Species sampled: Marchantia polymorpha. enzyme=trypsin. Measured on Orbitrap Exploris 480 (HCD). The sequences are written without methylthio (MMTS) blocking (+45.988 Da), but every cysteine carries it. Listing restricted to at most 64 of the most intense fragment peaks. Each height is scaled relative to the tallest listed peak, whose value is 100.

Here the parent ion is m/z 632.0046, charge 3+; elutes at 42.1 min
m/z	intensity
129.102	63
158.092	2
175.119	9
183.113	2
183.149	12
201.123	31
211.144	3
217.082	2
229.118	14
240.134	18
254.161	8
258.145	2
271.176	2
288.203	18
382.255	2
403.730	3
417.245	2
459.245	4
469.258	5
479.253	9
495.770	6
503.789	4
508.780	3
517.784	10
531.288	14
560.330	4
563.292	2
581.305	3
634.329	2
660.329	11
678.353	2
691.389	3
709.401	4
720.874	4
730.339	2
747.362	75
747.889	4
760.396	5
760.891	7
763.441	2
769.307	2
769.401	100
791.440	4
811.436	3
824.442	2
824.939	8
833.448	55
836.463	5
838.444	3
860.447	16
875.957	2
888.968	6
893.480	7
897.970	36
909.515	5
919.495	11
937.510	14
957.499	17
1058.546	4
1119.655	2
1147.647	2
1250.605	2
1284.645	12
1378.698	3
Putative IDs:
1) VEKPRPETPISENEIR: very strong
Modifications: none
Calculated mass: 1892.9956 Da
Precursor mass error: -1.9 ppm
Bond coverage: 14 of 15
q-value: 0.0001
Precursor neutral mass: 1892.992 Da
Fragment ions:
y1 175.119
y2 288.203
y3 417.245
y4 531.288
y5 660.329
y6 747.362
y7 860.447
y8 957.499
y8(2+) 479.253
y9 1058.546
y11 1284.645
y12(2+) 720.874
y13(2+) 769.401
y14(2+) 833.448
y15(2+) 897.970
b2 229.118
b7 836.463
b8 937.510
b8(2+) 469.258
b9(2+) 517.784
b10 1147.647
y1-NH3 158.092
y2-NH3 271.176
y6-NH3 730.339
y13-H2O(2+) 760.396
y13-NH3(2+) 760.891
y14-H2O(2+) 824.442
y14-NH3(2+) 824.939
y15-H2O(2+) 888.968
b8-H2O 919.495
b9-H2O(2+) 508.780
a2 201.123
a8 909.515
a10 1119.655
int PI-CO 183.149
int PI 211.144
int SE 217.082
int EK-H2O 240.134
int PR 254.161
int EK 258.145
int KPR 382.255
int PRPET 581.305
int PRPETP 678.353